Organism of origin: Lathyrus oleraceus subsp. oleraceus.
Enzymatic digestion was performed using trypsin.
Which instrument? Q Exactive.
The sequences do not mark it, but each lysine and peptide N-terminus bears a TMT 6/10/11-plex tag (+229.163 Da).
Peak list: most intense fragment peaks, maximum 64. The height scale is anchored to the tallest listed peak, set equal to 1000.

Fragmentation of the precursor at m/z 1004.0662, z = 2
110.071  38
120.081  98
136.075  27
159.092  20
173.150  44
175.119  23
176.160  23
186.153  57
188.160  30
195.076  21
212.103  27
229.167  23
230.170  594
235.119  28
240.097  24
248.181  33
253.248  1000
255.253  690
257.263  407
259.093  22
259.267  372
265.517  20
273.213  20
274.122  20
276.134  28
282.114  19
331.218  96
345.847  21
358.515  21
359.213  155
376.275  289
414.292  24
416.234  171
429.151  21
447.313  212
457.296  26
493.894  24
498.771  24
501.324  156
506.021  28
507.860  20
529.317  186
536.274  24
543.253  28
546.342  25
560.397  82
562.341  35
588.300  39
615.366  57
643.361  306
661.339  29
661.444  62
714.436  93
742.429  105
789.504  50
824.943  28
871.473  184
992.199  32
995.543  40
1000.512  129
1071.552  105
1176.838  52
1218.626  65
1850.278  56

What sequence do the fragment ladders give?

For precursor m/z 1004.0662 and charge 2+: neutral mass 2006.118 Da.

y ions, from the C-terminus, starting at water plus a proton (19.018):
y1 376.275: +357.257 = K(+229.16)
y2 447.313: +71.038 = A
y3 560.397: +113.084 = L/I
y4 661.444: +101.047 = T
y5 789.504: +128.060 = Q
How far from the last y ion to MH+? 1217.62 = a gap, left open

b series, read from the N-terminus, starting from a proton (1.007):
b1 359.213: +358.206 = E with the terminal +229.16
b2 416.234: +57.021 = G
b3 529.317: +113.083 = L/I
b4 643.361: +114.044 = N
b5 742.429: +99.068 = V
b6 871.473: +129.044 = E
b7 1000.512: +129.039 = E
b8 1071.552: +71.040 = A
b9 1218.626: +147.074 = F

The peptide EGINVEEAFQTIAK is the match, with a theoretical mass of 2006.109 Da. Telling L from I takes more than these masses.

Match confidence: 99%
Peak labels:
120.081,imm F
230.170,whole tag
331.218,a1
359.213,b1
376.275,y1
416.234,b2
447.313,y2
501.324,a3
529.317,b3
560.397,y3
615.366,a4
643.361,b4
661.444,y4
714.436,a5
742.429,b5
789.504,y5
871.473,b6
995.543,precursor-NH3++
1000.512,b7
1071.552,b8
1218.626,b9